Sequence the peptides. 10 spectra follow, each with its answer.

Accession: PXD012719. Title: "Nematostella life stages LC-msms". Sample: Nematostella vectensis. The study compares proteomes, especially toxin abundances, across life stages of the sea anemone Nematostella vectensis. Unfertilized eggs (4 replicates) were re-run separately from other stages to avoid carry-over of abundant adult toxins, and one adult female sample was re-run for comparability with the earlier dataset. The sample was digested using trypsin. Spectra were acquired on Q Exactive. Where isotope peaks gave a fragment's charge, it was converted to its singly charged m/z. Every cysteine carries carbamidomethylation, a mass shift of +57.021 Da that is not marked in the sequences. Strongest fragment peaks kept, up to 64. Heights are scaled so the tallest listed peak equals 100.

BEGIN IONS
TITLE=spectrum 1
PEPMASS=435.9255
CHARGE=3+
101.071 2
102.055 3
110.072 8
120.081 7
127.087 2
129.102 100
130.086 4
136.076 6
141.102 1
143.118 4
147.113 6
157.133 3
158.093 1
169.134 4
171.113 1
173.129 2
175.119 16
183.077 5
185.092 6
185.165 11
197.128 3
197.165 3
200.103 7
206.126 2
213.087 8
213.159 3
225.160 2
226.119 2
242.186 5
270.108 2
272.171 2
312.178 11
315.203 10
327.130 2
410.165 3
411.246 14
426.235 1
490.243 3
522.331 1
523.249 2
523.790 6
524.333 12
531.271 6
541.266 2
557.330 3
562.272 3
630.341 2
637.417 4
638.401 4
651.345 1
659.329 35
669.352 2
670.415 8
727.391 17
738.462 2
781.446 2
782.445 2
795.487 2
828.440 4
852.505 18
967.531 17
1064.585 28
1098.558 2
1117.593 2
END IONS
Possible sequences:
  LKPDGGTLLVHR - high, 99%
Mods: none
Chemical formula: C58H100N18O16
Calculated monoisotopic mass: 1304.7565 Da
Mass error: -1.4 ppm
Matched intensity: 35%
Backbone bonds with an ion: 10 of 11
Protein: Copine-3 (NEMVEDRAFT_v1g168144, A7S9X6)
Peak assignments:
y1 +R: 175.119
y2 +H: 312.178
y3 +V: 411.246
y3(2+): 206.126
y4 +L: 524.333
y5 +L: 637.417
y6 +T: 738.462
y7 +G: 795.487
y8 +G: 852.505
y9 +D: 967.531
y10 +P: 1064.585
b2 +LK: 242.186
b7: 669.352
b8 +L: 782.445
y1-NH3: 158.093
y10-H2O(2+): 523.790
b2-NH3: 225.160
b7-H2O: 651.345
b11-H2O(2+): 557.330
PDG internal: 270.108
PDGG internal: 327.130
PDGGTL internal: 541.266
H immonium: 110.072

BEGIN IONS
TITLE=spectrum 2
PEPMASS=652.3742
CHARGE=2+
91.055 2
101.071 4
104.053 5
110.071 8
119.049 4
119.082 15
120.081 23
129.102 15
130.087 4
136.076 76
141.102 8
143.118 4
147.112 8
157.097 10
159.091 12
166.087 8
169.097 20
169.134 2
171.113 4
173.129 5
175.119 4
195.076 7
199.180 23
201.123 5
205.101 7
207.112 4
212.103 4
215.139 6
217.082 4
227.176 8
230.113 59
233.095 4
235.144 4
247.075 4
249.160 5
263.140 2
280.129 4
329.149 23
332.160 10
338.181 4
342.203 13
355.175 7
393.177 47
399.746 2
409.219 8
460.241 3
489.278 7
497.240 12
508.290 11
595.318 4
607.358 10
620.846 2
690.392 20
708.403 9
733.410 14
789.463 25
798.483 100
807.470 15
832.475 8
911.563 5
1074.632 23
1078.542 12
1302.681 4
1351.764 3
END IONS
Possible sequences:
  TQYIPVLGGSLR - fairly high, 90%
Mods: none
Chemical formula: C59H98N16O17
Calculated monoisotopic mass: 1302.7296 Da
Mass error: +3.3 ppm
Matched intensity: 44%
Backbone bonds with an ion: 5 of 11
Protein: Agmatine deiminase (NEMVEDRAFT_v1g201408, A7RSD4)
Peak assignments:
y1 +R: 175.119
y5: 489.278
y8 +PVL: 798.483
y8(2+): 399.746
y9 +I: 911.563
y10 +Y: 1074.632
b2 +TQ: 230.113
b3 +Y: 393.177
b2-H2O: 212.103
LG-CO internal: 143.118
LG internal: 171.113
SL-CO internal: 173.129
SL internal: 201.123
Q immonium: 101.071
Y immonium: 136.076

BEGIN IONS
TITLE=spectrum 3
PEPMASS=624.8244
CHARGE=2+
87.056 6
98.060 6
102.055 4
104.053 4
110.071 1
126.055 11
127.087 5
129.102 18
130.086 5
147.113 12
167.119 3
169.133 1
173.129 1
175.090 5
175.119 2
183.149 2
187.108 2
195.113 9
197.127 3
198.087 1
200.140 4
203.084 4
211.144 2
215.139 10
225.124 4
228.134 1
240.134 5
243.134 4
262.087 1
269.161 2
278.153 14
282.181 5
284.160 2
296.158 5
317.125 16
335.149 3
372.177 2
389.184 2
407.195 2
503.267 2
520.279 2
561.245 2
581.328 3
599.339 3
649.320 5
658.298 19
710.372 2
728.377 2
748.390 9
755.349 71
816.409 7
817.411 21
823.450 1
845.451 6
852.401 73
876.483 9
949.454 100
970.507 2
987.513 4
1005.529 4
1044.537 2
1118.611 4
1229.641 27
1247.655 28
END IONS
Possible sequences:
  VSLPPPPPECR - high, 99%
Mods: only the fixed ones
Chemical formula: C55H89N15O16S
Calculated monoisotopic mass: 1247.6332 Da
Mass error: +0.8 ppm
Matched intensity: 50%
Backbone bonds with an ion: 8 of 10
Peak assignments:
y1 +R: 175.119
y2 +C: 335.149
y4 +PE: 561.245
y5 +P: 658.298
y6 +P: 755.349
y7 +P: 852.401
y8 +P: 949.454
b2 +VS: 187.108
y9-H2O: 1044.537
b3-H2O: 282.181
PP-CO internal: 167.119
LP-CO internal: 183.149
PP internal: 195.113
LP internal: 211.144
E immonium: 102.055

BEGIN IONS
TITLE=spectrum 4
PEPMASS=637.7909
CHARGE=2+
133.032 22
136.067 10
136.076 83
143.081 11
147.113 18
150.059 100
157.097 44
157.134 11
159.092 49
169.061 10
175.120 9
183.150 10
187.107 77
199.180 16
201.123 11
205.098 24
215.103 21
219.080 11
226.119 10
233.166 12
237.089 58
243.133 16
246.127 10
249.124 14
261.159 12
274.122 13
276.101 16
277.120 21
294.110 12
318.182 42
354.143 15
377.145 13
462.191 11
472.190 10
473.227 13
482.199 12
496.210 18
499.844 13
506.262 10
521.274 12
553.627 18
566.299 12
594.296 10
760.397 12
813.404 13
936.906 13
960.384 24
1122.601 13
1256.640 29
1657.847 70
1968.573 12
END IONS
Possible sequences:
  FGLFEGQTTGSM - high, 99%
Mods: none
Chemical formula: C56H83N13O19S
Calculated monoisotopic mass: 1273.5649 Da
Mass error: +1.8 ppm
Matched intensity: 28%
Backbone bonds with an ion: 7 of 11
Protein: Glycine--tRNA ligase (NEMVEDRAFT_v1g162025, A7RRU7)
Peak assignments:
y1 +M: 150.059
y2 +S: 237.089
y3 +G: 294.110
y5 +TT: 496.210
b2 +FG: 205.098
b3 +L: 318.182
b5 +FE: 594.296
y2-H2O: 219.080
y3-H2O: 276.101
y4-H2O: 377.145
a5: 566.299

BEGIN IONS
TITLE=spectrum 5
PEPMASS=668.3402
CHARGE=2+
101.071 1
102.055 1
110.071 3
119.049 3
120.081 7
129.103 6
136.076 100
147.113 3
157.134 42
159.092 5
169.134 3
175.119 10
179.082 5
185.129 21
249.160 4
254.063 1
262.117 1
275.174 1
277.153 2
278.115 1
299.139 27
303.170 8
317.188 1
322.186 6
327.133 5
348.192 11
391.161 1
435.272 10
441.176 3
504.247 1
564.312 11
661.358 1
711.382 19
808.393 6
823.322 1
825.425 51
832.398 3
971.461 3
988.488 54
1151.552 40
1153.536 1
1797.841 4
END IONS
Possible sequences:
  ALYYNFELFR - high, 99%
Mods: none
Chemical formula: C66H90N14O16
Calculated monoisotopic mass: 1334.6659 Da
Mass error: -0.1 ppm
Matched intensity: 90%
Backbone bonds with an ion: 8 of 9
Protein: RRM domain-containing protein (NEMVEDRAFT_v1g113484, A7SCN6)
Peak assignments:
y1 +R: 175.119
y2 +F: 322.186
y3 +L: 435.272
y4 +E: 564.312
y5 +F: 711.382
y6 +N: 825.425
y7 +Y: 988.488
y8 +Y: 1151.552
b2 +AL: 185.129
b3 +Y: 348.192
y6-NH3: 808.393
y7-NH3: 971.461
a2: 157.134
LY-CO internal: 249.160
NF internal: 262.117
LY internal: 277.153
YN internal: 278.115
YY-CO internal: 299.139
YY internal: 327.133
NFE internal: 391.161
YYN internal: 441.176
NFEL internal: 504.247
E immonium: 102.055
F immonium: 120.081
Y immonium: 136.076

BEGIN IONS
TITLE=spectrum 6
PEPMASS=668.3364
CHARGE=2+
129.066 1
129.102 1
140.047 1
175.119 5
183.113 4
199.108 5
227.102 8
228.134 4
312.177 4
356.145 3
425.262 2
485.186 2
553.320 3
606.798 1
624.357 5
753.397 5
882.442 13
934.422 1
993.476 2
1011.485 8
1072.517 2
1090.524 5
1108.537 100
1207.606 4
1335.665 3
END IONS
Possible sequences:
  GAVPEEEAQIHR - high, 99%
Mods: none
Chemical formula: C56H90N18O20
Calculated monoisotopic mass: 1334.6579 Da
Mass error: +0.3 ppm
Matched intensity: 95%
Backbone bonds with an ion: 10 of 11
Protein: Small ribosomal subunit protein uS10 (NEMVEDRAFT_v1g188999, A7SES9)
Peak assignments:
y1 +R: 175.119
y2 +H: 312.177
y3 +I: 425.262
y4 +Q: 553.320
y5 +A: 624.357
y6 +E: 753.397
y7 +E: 882.442
y8 +E: 1011.485
y9 +P: 1108.537
y10 +V: 1207.606
b2 +GA: 129.066
b3 +V: 228.134
y8-H2O: 993.476
y9-H2O: 1090.524
precursor: 1335.665
PE-CO internal: 199.108
PE internal: 227.102
PEE internal: 356.145
PEEE internal: 485.186

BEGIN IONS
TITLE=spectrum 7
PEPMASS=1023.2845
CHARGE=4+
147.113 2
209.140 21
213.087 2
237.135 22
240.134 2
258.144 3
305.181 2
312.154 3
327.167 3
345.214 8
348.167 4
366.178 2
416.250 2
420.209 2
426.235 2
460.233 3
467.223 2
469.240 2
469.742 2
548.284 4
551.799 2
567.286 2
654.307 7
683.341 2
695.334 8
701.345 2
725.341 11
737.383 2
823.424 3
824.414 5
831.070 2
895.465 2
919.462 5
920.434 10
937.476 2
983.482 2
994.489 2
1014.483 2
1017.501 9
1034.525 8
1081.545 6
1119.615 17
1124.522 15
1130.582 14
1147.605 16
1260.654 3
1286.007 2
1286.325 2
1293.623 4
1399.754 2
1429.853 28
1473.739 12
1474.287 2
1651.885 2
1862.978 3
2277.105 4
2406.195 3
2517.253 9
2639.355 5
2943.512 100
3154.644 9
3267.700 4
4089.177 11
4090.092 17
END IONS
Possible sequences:
  HVETVEKNPLPSAAVLKEEMRPEVLPDVSAVASFDASK - high, 99%
Mods: none
Chemical formula: C180H293N47O59S
Calculated monoisotopic mass: 4089.1092 Da
Mass error: -0.1 ppm
Matched intensity: 73%
Backbone bonds with an ion: 21 of 37
Protein: Thypedin (NEMVEDRAFT_v1g238389, A7RHW3)
Peak assignments:
y1 +K: 147.113
y3 +AS: 305.181
y4 +D: 420.209
y5 +F: 567.286
y6 +S: 654.307
y7 +A: 725.341
y8 +V: 824.414
y9 +A: 895.465
y11 +VS: 1081.545
y13 +PD: 1293.623
y21: 2277.105
y28: 2943.512
y31 +NPL: 3267.700
y35(2+): 1862.978
b2 +HV: 237.135
b3 +E: 366.178
b4 +T: 467.223
b6 +VE: 695.334
b6(2+): 348.167
b7 +K: 823.424
b8 +N: 937.476
b8(2+): 469.240
b9 +P: 1034.525
b10 +L: 1147.605
b14(2+): 737.383
b36(3+): 1286.325
b5-H2O: 548.284
b8-H2O: 919.462
b8-NH3: 920.434
b8-H2O(2+): 460.233
b9-NH3: 1017.501
b10-NH3: 1130.582
a2: 209.140
a10: 1119.615
precursor: 4090.092
PD internal: 213.087
EK-H2O internal: 240.134
EK internal: 258.144
PDV internal: 312.154
PSAA internal: 327.167
PSAAV internal: 426.235
b8(2+) 13C: 469.742

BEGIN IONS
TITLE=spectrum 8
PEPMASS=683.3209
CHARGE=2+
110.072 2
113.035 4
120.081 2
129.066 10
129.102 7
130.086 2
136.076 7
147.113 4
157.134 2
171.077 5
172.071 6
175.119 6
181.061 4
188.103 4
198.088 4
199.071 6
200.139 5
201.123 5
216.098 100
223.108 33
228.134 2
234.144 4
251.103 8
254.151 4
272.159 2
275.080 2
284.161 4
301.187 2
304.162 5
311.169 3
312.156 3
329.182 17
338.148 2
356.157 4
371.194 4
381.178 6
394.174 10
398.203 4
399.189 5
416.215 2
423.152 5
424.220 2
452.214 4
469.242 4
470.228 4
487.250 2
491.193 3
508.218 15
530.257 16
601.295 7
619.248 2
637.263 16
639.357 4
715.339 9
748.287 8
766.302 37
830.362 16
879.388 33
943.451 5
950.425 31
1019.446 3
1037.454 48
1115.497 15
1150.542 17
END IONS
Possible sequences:
  TNLSAIEENCSK - high, 99%
Mods: only the fixed ones
Chemical formula: C54H92N16O23S
Calculated monoisotopic mass: 1364.6242 Da
Mass error: +2.2 ppm
Matched intensity: 68%
Backbone bonds with an ion: 10 of 11
Protein: Dynactin subunit 2 (NEMVEDRAFT_v1g242304, A7S251)
Peak assignments:
y1 +K: 147.113
y2 +S: 234.144
y3 +C: 394.174
y4 +N: 508.218
y5 +E: 637.263
y6 +E: 766.302
y7 +I: 879.388
y8 +A: 950.425
y9 +S: 1037.454
y10 +L: 1150.542
b2 +TN: 216.098
b3 +L: 329.182
b4 +S: 416.215
b5 +A: 487.250
y1-H2O: 129.102
y1-NH3: 130.086
y4-NH3: 491.193
y5-H2O: 619.248
y6-H2O: 748.287
y9-H2O: 1019.446
b2-H2O: 198.088
b2-NH3: 199.071
b3-H2O: 311.169
b3-NH3: 312.156
b4-H2O: 398.203
b4-NH3: 399.189
b5-H2O: 469.242
b5-NH3: 470.228
a2: 188.103
a3: 301.187
NL-CO internal: 200.139
LS internal: 201.123
NL internal: 228.134
LSA-H2O internal: 254.151
LSA internal: 272.159
NC internal: 275.080

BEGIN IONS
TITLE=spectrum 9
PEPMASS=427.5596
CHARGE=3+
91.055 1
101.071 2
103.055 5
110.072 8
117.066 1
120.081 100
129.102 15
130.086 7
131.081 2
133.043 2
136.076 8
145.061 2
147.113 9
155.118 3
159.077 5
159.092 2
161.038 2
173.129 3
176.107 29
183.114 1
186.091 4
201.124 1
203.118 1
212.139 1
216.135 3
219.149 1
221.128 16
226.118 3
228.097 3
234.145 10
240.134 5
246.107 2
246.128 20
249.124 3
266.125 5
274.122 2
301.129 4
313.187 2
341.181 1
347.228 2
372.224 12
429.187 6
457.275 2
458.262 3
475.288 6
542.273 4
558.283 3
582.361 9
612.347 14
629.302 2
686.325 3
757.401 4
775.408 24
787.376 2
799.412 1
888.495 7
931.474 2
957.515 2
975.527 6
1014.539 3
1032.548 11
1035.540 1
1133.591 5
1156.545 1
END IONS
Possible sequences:
  FTGSIYHQISK - high, 99%
Mods: none
Chemical formula: C59H89N15O17
Calculated monoisotopic mass: 1279.6561 Da
Mass error: +0.7 ppm
Matched intensity: 72%
Backbone bonds with an ion: 10 of 10
Protein: Voltage-dependent anion-selective channel protein 2 (NEMVEDRAFT_v1g194326, A7SWS9)
Peak assignments:
y1 +K: 147.113
y2 +S: 234.145
y3 +I: 347.228
y4 +Q: 475.288
y5 +H: 612.347
y6 +Y: 775.408
y7 +I: 888.495
y8 +S: 975.527
y9 +G: 1032.548
y10 +T: 1133.591
b2 +FT: 249.124
y1-H2O: 129.102
y1-NH3: 130.086
y2-H2O: 216.135
y4-H2O: 457.275
y4-NH3: 458.262
y6-H2O: 757.401
y8-H2O: 957.515
y9-H2O: 1014.539
a2: 221.128
GS-CO internal: 117.066
TG-CO internal: 131.081
GS internal: 145.061
TG internal: 159.077
SI-CO internal: 173.129
SI-H2O internal: 183.114
SI internal: 201.124
TGS-H2O internal: 228.097
TGS internal: 246.107
HQ internal: 266.125
YH internal: 301.129
YHQ internal: 429.187
IYHQ internal: 542.273
Q immonium: 101.071
H immonium: 110.072
F immonium: 120.081
Y immonium: 136.076

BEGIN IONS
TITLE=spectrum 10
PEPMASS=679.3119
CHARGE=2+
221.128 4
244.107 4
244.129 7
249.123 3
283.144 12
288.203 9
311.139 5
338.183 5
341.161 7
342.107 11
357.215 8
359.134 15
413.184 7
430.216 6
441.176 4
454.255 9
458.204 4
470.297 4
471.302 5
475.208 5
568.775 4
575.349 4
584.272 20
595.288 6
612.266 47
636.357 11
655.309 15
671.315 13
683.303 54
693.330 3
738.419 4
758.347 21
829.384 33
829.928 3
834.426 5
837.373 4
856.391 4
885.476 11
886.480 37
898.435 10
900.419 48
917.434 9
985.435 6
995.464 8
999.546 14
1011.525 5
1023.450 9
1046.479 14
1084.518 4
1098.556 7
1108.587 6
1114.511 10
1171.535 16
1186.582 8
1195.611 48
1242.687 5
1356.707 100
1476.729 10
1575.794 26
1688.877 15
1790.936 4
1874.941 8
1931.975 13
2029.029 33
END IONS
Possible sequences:
  WGDVAAYQEYR - high, 99%
Mods: none
Chemical formula: C62H84N16O19
Calculated monoisotopic mass: 1356.6099 Da
Mass error: -0.5 ppm
Matched intensity: 19%
Backbone bonds with an ion: 8 of 10
Protein: Steroid 5-alpha reductase C-terminal domain-containing protein (NEMVEDRAFT_v1g182482, A7RVP1)
Peak assignments:
y2 +YR: 338.183
y4 +QE: 595.288
y5 +Y: 758.347
y6 +A: 829.384
y7 +A: 900.419
y9 +DV: 1114.511
y10 +G: 1171.535
b2 +WG: 244.107
b3 +D: 359.134
b4 +V: 458.204